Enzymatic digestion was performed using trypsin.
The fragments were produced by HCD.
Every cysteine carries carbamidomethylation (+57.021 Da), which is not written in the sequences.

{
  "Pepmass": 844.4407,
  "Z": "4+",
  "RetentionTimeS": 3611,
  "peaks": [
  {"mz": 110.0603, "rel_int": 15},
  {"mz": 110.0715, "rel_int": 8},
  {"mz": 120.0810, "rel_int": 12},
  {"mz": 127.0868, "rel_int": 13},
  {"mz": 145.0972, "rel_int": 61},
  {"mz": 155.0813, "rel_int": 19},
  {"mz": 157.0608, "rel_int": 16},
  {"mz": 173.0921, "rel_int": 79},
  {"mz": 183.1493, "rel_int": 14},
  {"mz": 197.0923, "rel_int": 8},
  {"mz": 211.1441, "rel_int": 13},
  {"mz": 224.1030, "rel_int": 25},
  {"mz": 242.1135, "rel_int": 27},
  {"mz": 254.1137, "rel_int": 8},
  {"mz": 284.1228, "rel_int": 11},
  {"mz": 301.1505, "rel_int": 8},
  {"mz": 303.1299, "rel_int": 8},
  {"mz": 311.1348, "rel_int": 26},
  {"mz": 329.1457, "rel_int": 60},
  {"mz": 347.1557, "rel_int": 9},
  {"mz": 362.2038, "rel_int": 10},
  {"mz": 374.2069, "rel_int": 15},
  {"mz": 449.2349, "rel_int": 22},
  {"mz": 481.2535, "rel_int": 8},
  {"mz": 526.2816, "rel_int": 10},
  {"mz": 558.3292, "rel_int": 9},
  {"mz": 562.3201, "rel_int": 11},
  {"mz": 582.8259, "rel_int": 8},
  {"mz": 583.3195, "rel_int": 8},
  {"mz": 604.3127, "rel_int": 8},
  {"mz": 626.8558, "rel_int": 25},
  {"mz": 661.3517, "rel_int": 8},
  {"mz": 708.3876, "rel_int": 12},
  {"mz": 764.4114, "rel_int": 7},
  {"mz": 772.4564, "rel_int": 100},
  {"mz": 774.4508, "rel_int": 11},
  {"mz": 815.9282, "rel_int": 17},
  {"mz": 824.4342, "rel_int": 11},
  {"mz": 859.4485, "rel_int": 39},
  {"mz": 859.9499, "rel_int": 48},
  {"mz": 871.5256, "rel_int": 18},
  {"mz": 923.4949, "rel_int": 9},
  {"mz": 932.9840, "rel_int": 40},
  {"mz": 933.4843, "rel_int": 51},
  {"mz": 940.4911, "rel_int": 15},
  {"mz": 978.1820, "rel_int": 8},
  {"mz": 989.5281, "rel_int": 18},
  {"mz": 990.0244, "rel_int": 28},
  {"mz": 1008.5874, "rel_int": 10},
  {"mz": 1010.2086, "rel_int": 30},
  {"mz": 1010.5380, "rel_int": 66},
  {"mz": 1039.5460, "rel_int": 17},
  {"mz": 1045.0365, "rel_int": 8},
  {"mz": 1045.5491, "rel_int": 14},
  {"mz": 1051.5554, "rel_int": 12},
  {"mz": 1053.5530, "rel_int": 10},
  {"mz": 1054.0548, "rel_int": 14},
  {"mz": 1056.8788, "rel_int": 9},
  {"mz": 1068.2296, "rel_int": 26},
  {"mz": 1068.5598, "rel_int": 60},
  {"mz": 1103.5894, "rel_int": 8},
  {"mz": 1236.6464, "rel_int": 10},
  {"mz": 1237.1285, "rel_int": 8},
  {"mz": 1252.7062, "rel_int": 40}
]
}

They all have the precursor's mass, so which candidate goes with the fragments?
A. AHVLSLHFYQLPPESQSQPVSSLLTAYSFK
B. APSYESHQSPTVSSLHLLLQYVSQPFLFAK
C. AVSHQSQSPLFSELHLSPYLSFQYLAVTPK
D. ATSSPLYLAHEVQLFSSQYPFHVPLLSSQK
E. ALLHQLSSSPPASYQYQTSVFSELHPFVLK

Answer: D
Match counts for b and y ions: 2 for A, 0 for B, 1 for C, 19 for D and 0 for E.

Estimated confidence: firm
Annotated peaks:
110.0715	immonium H
120.0810	immonium F
145.0972	a(2)
155.0813	b(2)-H2O
173.0921	b(2)
183.1493	internal PL-CO
211.1441	internal PL
242.1135	b(3)-H2O
303.1299	internal SSQ
329.1457	b(4)-H2O
347.1557	b(4)
362.2038	y(3)
374.2069	internal PLY
449.2349	y(4)
481.2535	internal PFHV
558.3292	internal PLYLA
562.3201	y(5)
626.8558	y(11)(2+)
708.3876	y(12)(2+)
772.4564	y(7)
815.9282	y(14)(2+)
824.4342	y(21)(3+)
859.4485	y(15)(2+)
859.9499	y(15)(2+)+i
871.5256	y(8)
932.9840	y(16)(2+)
933.4843	y(16)(2+)+i
989.5281	y(17)(2+)
990.0244	y(17)(2+)+i
1008.5874	y(9)
1010.2086	y(26)(3+)
1010.5380	y(26)(3+)+i
1045.0365	y(18)-NH3(2+)
1053.5530	y(18)(2+)
1054.0548	y(18)(2+)+i
1068.2296	y(28)(3+)
1068.5598	y(28)(3+)+i
1252.7062	y(11)